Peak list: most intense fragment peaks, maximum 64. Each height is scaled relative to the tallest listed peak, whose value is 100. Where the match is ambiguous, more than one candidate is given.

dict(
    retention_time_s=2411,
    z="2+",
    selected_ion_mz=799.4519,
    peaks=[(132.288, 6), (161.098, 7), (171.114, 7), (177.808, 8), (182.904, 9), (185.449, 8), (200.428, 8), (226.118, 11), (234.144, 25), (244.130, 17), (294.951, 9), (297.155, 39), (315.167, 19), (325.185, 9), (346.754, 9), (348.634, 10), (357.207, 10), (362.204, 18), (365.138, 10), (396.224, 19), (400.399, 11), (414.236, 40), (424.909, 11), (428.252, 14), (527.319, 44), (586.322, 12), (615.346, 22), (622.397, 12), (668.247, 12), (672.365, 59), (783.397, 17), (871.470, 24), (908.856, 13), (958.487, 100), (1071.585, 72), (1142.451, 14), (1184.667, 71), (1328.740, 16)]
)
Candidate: AATAVLLSAQGGPVQSK
Estimated confidence: confident
Molecular formula: C69H120N20O23
Theoretical neutral mass: 1596.8835 Da
Mass error: +3.6 ppm
Protein match: Angiopoietin-related protein 4 (ANGPTL4, Q9BY76)
Neutral mass: 1596.889 Da
Peak labels: int(AV) 171.114, b3-H2O 226.118, y2 234.144, b3 244.130, b4-H2O 297.155, b4 315.167, int(PVQ) 325.185, y3 362.204, b5-H2O 396.224, b5 414.236, b6 527.319, y6 615.346, b7-H2O 622.397, y7 672.365, y8-NH3 783.397, y9 871.470, y10 958.487, y11 1071.585, y12 1184.667

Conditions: Sample source (organism): Homo sapiens. Precursors were fragmented using HCD.